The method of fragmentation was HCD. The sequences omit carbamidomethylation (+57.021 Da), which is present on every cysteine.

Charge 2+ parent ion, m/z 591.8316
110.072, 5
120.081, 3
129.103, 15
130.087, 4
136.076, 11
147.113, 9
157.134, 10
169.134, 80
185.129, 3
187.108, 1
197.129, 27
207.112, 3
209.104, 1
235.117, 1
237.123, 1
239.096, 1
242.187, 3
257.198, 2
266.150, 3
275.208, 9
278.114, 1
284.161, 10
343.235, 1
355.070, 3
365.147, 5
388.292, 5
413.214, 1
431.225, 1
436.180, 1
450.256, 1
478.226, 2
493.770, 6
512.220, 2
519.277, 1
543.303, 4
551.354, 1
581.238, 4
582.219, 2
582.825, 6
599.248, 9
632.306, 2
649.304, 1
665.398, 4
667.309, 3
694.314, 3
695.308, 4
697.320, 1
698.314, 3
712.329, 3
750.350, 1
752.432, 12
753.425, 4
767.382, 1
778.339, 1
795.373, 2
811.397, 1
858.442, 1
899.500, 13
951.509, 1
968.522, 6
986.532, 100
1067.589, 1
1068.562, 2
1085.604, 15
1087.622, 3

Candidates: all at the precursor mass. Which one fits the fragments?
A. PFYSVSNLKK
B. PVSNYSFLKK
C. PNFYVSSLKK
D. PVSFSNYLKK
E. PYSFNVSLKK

(D)
Matching b and y ions: 6 for A, 12 for B, 6 for C, 17 for D and 6 for E.

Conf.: 99%
Interpreted peaks: [(147.11, "y1"), (275.21, "y2"), (388.29, "y3"), (551.35, "y4"), (665.40, "y5"), (752.43, "y6"), (899.50, "y7"), (450.26, "y7 2+"), (986.53, "y8"), (493.77, "y8 2+"), (1085.60, "y9"), (543.30, "y9 2+"), (197.13, "b2"), (284.16, "b3"), (431.23, "b4"), (632.31, "b6"), (795.37, "b7"), (129.10, "y1-H2O"), (130.09, "y1-NH3"), (257.20, "y2-H2O"), (968.52, "y8-H2O"), (1067.59, "y9-H2O"), (266.15, "b3-H2O"), (413.21, "b4-H2O"), (778.34, "b7-NH3"), (169.13, "a2"), (582.83, "prec-H2O 2+"), (187.11, "internal-VS"), (242.19, "internal-LK"), (278.11, "internal-NY"), (365.15, "internal-SNY"), (436.18, "internal-SFSN"), (120.08, "F immonium"), (136.08, "Y immonium")]